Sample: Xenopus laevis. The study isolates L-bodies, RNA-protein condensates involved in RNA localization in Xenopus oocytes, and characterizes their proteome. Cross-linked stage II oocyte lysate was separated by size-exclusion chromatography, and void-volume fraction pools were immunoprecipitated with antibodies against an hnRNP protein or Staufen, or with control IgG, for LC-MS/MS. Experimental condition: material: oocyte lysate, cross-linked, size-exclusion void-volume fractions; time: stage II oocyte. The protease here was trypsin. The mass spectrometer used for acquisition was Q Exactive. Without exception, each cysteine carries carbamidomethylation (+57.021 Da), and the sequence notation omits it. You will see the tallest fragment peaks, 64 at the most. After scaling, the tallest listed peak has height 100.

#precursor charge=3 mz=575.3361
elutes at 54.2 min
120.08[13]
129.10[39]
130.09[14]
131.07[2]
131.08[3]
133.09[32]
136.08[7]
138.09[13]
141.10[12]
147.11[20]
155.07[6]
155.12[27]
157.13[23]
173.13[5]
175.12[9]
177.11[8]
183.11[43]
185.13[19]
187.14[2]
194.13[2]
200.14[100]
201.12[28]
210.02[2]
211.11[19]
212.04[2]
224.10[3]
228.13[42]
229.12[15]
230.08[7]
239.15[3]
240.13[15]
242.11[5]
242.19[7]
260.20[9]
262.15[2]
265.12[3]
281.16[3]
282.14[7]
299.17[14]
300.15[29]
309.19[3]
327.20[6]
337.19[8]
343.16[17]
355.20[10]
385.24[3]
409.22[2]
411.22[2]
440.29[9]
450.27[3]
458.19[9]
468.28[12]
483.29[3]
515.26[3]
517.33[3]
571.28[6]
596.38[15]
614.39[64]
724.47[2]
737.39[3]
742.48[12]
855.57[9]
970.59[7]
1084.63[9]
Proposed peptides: {"NLALDINDLKPGSLLK": "99%"}
Formula: C77H134N20O24
Calculated mass: 1722.9880 Da
Share of listed intensity explained: 75%
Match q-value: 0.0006
Species: Xenopus laevis
Fragment matches:
y(1)-H2O 129.10
y(1)-NH3 130.09
y(1) 147.11
LA-CO internal 157.13
SL-CO internal 173.13
SL-H2O internal 183.11
LA internal 185.13
y(3)++ 187.14
a(2) 200.14
SL internal 201.12
b(2)-NH3 211.11
PGS-H2O internal 224.10
b(2) 228.13
LD internal 229.12
ND internal 230.08
PGS internal 242.11
y(2)-H2O 242.19
y(2) 260.20
b(3)-H2O 281.16
b(3)-NH3 282.14
b(3) 299.17
ALD internal 300.15
DIN internal 343.16
PGSL internal 355.20
DIND internal 458.19
PGSLL internal 468.28
y(5) 517.33
y(6)-H2O 596.38
y(6) 614.39
y(7)-H2O 724.47
y(7) 742.48
y(8) 855.57
y(9) 970.59
y(10) 1084.63